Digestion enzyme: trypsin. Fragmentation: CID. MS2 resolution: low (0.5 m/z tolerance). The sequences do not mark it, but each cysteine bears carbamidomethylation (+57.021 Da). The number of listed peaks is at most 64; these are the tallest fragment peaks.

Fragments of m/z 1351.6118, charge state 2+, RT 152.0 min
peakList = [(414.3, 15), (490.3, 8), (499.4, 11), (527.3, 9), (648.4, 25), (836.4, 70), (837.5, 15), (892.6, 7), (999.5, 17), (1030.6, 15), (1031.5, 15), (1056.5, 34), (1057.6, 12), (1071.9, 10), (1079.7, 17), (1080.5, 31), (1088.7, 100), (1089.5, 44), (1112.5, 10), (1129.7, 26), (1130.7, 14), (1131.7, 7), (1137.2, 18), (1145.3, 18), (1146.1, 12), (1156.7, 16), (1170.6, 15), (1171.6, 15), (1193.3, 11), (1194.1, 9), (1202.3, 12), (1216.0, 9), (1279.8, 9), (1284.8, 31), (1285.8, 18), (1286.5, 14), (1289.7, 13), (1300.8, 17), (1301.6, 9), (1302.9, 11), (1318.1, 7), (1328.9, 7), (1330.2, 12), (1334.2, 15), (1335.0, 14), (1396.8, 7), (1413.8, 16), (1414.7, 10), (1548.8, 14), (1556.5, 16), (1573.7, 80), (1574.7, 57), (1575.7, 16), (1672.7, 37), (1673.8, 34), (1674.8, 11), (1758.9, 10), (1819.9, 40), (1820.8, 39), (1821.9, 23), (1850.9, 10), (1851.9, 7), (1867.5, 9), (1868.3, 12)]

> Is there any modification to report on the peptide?
Nope.

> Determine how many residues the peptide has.
Number of residues: 23.

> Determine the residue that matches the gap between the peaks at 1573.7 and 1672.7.
The step is 99.0; valine (V) has residue mass 99.1 and matches it.

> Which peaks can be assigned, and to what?
490.3: y4 | 648.4: y6 | 836.4: y8 | 999.5: y9 | 1056.5: y10 | 1170.6: y11 | 1284.8: y12 | 1413.8: y13 | 1573.7: y14 | 1672.7: y15 | 1819.9: y16 | 1088.7: y19++ | 1145.3: y20++ | 1202.3: y21++ | 414.3: b3 | 527.3: b4 | 1030.6: b8 | 1129.7: b9 | 1289.7: b10 | 1396.8: y13-NH3 | 1079.7: y19-H2O++ | 1112.5: b9-NH3 | 499.4: a4 | 837.5: y8 M+1 | 1057.6: y10 M+1 | 1130.7: b9 M+1 | 1285.8: y12 M+1 | 1414.7: y13 M+1 | 1574.7: y14 M+1 | 1673.8: y15 M+1 | 1820.8: y16 M+1

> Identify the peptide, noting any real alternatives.
LWNLPCVFVCENNGYGMGTSVER
Confidence: 99%

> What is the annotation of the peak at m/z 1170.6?
The signal at m/z 1170.6 corresponds to y11, namely the last 11 residues (NGYGMGTSVER), charge 1+.

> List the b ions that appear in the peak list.
b3, b4, b8, b9 and b10.

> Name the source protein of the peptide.
pyruvate dehydrogenase (acetyl-transferring) (CGI_10004181, K1QI11), residues 271 to 293 (not unique: other genes encoding it, 5).